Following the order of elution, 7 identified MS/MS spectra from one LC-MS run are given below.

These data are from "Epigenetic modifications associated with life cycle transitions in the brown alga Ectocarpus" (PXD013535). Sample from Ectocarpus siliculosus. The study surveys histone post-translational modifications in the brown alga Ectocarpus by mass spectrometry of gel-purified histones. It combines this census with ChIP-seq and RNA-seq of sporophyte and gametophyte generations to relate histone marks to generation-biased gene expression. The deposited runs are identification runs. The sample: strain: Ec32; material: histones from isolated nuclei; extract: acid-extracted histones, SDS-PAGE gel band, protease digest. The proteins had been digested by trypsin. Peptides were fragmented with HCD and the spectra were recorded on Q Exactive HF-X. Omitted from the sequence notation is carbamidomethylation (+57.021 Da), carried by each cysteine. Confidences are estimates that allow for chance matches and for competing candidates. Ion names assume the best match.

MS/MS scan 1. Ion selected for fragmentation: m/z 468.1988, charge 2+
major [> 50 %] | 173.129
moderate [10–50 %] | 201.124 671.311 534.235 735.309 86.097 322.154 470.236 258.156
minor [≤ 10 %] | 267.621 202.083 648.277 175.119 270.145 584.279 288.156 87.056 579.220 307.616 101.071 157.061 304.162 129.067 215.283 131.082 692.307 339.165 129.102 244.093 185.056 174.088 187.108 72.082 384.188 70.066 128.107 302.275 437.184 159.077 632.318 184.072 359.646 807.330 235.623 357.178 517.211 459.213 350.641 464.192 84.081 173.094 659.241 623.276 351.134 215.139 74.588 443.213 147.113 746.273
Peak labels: {"175.119": "y1 +R", "304.162": "y2 +E", "464.192": "y3 +C", "579.220": "y4 +D", "692.307": "y5 +I", "807.330": "y6 +D", "129.067": "b2 +GA", "244.093": "b3 +D", "357.178": "b4 +I", "339.165": "b4-H2O", "101.071": "a2", "86.097": "Imm-L/I"}
Proposed peptide: GADIDCER
Reliability: good
Other candidates: nothing close
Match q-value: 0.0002
Organism: Ectocarpus siliculosus
Measured neutral mass: 934.383 Da
Likely co-fragmented peptide: SLSNPDM(+15.99)R/2 at m/z 468.22, with b2 201.124, b3 288.156, y2 322.154, y3 437.184, y4 534.235, y5 648.277, y6 735.309

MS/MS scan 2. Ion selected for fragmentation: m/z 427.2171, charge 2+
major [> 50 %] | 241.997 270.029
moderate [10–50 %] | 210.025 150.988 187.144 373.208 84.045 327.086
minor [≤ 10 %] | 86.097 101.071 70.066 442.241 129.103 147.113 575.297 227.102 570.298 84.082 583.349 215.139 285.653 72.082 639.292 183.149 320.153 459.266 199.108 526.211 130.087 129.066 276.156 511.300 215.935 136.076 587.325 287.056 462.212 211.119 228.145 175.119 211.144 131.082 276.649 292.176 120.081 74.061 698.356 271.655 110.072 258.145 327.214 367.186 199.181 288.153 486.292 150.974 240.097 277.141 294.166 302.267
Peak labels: {"175.119": "y1 +R", "526.211": "y4 +M(+15.99)M(+15.99)G", "639.292": "y5 +I", "320.153": "y5^2", "215.139": "b2 +TI", "462.212": "y4-CH4SO", "575.297": "y5-CH4SO", "288.153": "y5-CH4SO^2", "74.061": "a1", "187.144": "a2", "86.097": "Imm-L/I"}
Proposed peptide: TIIM(+15.99)M(+15.99)GR
Reliability: good
Other candidates: nothing close
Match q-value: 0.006
Organism: Ectocarpus siliculosus
Measured neutral mass: 852.420 Da
Likely co-fragmented peptide: ARVDQQPLPEK/3 at m/z 427.57, with y1 147.113, b2 228.145, y2 276.156, b3 327.214, y3 373.208, b4 442.241, y4 486.292, b5 570.298, y5 583.349, b6 698.356

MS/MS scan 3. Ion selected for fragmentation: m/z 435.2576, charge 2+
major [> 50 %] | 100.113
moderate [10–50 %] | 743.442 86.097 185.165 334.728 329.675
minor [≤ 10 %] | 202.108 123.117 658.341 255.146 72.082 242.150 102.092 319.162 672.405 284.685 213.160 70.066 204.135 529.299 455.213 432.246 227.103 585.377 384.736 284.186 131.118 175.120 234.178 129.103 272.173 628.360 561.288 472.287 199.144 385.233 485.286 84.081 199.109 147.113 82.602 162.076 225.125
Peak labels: {"147.113": "y1 +K", "319.162": "y3 +GD", "432.246": "y4 +I", "529.299": "y5 +P", "242.150": "b2 +LQ", "129.103": "y1-H2O", "225.125": "b2-NH3", "70.066": "Imm-P", "72.082": "Imm-V", "84.081": "Imm-K-NH3", "86.097": "Imm-L/I"}
Proposed peptide: LQVPIGDK
Reliability: good
Other candidates: nothing close
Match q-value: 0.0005
Organism: Ectocarpus siliculosus
Measured neutral mass: 868.501 Da

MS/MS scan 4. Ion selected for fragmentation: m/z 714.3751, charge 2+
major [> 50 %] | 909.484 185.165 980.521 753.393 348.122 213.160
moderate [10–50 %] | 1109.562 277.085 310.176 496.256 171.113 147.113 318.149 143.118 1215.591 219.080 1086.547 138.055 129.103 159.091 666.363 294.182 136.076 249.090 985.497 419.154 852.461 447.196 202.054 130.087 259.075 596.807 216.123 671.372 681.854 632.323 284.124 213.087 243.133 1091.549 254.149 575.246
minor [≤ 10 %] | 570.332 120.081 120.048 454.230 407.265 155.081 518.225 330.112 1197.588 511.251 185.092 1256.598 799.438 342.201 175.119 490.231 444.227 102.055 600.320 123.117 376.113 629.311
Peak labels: {"147.113": "y1 +K", "294.182": "y2 +F", "407.265": "y3 +I", "570.332": "y4 +Y", "671.372": "y5 +T", "799.438": "y6 +Q", "985.497": "y8 +GE", "1086.547": "y9 +T", "1215.591": "y10 +E", "213.160": "b2 +VL", "342.201": "b3 +E", "629.311": "b6 +TGE", "129.103": "y1-H2O", "130.087": "y1-NH3", "1197.588": "y10-H2O", "185.165": "a2", "102.055": "Imm-E", "120.081": "Imm-F", "136.076": "Imm-Y"}
Proposed peptide: VLETGEQTYIFK
Reliability: firm
Other candidates: nothing close
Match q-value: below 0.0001
Organism: Ectocarpus siliculosus
Measured neutral mass: 1426.736 Da
Likely co-fragmented peptide: VAM(+15.99)EAGVSGLWYK/2 at m/z 713.86, with b2 171.113, y2 310.176, b3 318.149, y3 496.256, b5 518.225, b6 575.246, y5 666.363, y6 753.393, y7 852.461, y8 909.484, y9 980.521, y10 1109.562, y11 1256.598

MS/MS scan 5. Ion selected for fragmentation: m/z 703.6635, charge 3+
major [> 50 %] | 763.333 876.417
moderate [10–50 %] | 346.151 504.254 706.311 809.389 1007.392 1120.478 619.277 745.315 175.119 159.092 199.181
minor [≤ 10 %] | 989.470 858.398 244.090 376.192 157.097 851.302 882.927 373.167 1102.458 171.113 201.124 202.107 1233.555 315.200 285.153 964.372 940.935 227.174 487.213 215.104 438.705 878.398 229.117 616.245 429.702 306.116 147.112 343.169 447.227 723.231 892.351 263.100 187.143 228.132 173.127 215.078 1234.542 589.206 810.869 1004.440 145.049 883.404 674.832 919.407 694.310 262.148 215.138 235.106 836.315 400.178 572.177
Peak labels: {"175.119": "y1 +R", "262.148": "y2 +S", "376.192": "y3 +N", "447.227": "y4 +A", "504.254": "y5 +G", "619.277": "y6 +D", "706.311": "y7 +S", "763.333": "y8 +G", "876.417": "y9 +I", "438.705": "y9^2", "157.097": "b2 +GV", "285.153": "b3 +Q", "400.178": "b4 +D", "487.213": "b5 +S", "745.315": "b7 +EE", "892.351": "b8 +F", "1007.392": "b9 +D", "1120.478": "b10 +L", "1233.555": "b11 +I", "373.167": "y8-H2O^2", "858.398": "y9-H2O", "429.702": "y9-H2O^2", "1102.458": "b10-H2O", "171.113": "IG internal", "199.181": "LI-CO internal", "201.124": "DL-CO internal", "227.174": "LI internal", "228.132": "VQ internal", "229.117": "DL internal", "235.106": "FD-CO internal", "244.090": "QD internal", "263.100": "FD internal"}
Proposed peptide: GVQDSEEFDLIIGSDGANSR
Reliability: firm
Other candidates: nothing close
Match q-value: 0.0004
Organism: Ectocarpus siliculosus
Measured neutral mass: 2107.969 Da

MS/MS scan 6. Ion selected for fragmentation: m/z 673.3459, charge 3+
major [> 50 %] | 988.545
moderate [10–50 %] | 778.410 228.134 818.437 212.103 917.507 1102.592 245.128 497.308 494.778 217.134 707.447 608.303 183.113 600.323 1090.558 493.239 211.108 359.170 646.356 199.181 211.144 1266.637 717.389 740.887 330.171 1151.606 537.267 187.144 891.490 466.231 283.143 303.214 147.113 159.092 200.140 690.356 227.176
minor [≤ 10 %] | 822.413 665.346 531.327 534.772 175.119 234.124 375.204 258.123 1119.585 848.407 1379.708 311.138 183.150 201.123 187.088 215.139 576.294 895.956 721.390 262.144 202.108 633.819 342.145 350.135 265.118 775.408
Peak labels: {"147.113": "y1 +K", "303.214": "y2 +R", "531.327": "y4 +LD", "646.356": "y5 +D", "717.389": "y6 +A", "818.437": "y7 +T", "917.507": "y8 +V", "988.545": "y9 +A", "494.778": "y9^2", "1151.606": "y10 +Y", "1266.637": "y11 +D", "633.819": "y11^2", "1379.708": "y12 +L", "690.356": "y12^2", "740.887": "y13^2 +T", "822.413": "y14^2 +Y", "895.956": "y15^2 +F", "228.134": "b2 +LN", "375.204": "b3 +F", "211.108": "b2-NH3", "200.140": "a2", "183.113": "VT-H2O internal", "187.144": "TL-CO internal", "201.123": "VT internal", "215.139": "TL internal", "265.118": "YT internal", "283.143": "FY-CO internal", "311.138": "FY internal", "350.135": "DYA internal"}
Proposed peptide: LNFYTLDYAVTADLDRK
Reliability: firm
Other candidates: nothing close
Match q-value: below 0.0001
Organism: Ectocarpus siliculosus
Measured neutral mass: 2017.016 Da
Likely co-fragmented peptide: FPNPIGLAAGFDK/2 at m/z 673.86, with b2 245.128, b3 359.170, y4 466.231, y5 537.267, y6 608.303, y7 721.390, y8 778.410, y9 891.490, y11 1102.592

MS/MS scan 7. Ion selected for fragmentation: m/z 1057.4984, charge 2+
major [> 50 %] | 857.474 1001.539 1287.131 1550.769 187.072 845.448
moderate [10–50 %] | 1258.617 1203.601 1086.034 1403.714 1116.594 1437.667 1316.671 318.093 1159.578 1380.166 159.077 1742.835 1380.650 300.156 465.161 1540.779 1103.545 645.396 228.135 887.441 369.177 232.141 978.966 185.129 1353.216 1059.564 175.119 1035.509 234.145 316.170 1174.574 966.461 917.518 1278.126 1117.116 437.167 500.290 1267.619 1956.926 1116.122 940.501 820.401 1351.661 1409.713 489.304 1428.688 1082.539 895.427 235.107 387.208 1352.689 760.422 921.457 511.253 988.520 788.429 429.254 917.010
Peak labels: {"175.119": "y1 +R", "820.401": "y7", "1082.539": "y9 +YV", "1267.619": "y11 +NA", "1550.769": "y14 +PSV", "318.093": "b3 +DSD", "465.161": "b4 +F", "437.167": "a4"}
Proposed peptide: DSDFVPSVNAYVATIEACR
Reliability: good
Other candidates: nothing close
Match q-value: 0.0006
Organism: Ectocarpus siliculosus
Measured neutral mass: 2112.982 Da
Likely co-fragmented peptide: DALNGEGPTFTIDVSDHSLSDGVGSLNLEGR/3 at m/z 1058.17, with b2 187.072, y2 232.141, b3 300.156, y7 788.429, y8 845.448, y10 1001.539, y12 1203.601, y14 1403.714, y15 1540.779, y17 1742.835, y19 1956.926